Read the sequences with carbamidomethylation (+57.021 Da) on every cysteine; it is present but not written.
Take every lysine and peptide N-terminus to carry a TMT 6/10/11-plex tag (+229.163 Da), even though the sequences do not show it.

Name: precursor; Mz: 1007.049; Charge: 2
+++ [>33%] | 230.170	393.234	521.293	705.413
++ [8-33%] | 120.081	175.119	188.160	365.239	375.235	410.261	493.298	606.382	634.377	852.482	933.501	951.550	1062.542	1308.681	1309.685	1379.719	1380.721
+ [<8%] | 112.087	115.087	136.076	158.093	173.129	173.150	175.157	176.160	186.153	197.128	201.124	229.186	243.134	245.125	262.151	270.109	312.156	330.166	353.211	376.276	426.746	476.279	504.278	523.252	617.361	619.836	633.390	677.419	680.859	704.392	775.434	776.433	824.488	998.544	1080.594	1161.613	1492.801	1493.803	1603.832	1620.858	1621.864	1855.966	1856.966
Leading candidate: YQIAFVEGTASLEISR, 99%
Mods: only the fixed ones
Chemical formula: C88[13C]4H146N21[15N]O28
Calculated mass: 2012.0781 Da
Backbone bonds with an ion: 14 of 15
From protein: Titin (Ttn, A2ASS6)
Organism: Mus musculus
Measured neutral mass: 2012.083 Da
Residues whose order the peaks leave open: G8-T9
Labelled peaks:
175.119 y1
262.151 y2
375.235 y3
504.278 y4
617.361 y5
704.392 y6
775.434 y7
933.501 y9
1062.542 y10
1161.613 y11
1308.681 y12
1379.719 y13
1492.801 y14
1620.858 y15
393.234 b1
521.293 b2
634.377 b3
705.413 b4
852.482 b5
951.550 b6
1080.594 b7
158.093 y1-NH3
245.125 y2-NH3
1603.832 y15-NH3
365.239 a1
493.298 a2
606.382 a3
677.419 a4
824.488 a5
173.129 int SL-CO
201.124 int SL
243.134 int LE
312.156 int SLE-H2O
330.166 int SLE
112.087 immonium R-NH3
120.081 immonium F
136.076 immonium Y
230.170 cleaved tag
1309.685 y12 isotope
1380.721 y13 isotope
1493.803 y14 isotope
1621.864 y15 isotope

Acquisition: Origin (species): Mus musculus. Experimental condition: strain: C57BL/6 background; material: tibialis anterior muscle; health: mixed: healthy and Duchenne muscular dystrophy models; multiplexed genotypes: wild type, mdx, mdx52 (3 mice each); fraction: IEF fraction 49. The digestion used trypsin. The mass spectrometer used was Q Exactive, with HCD as the fragmentation method.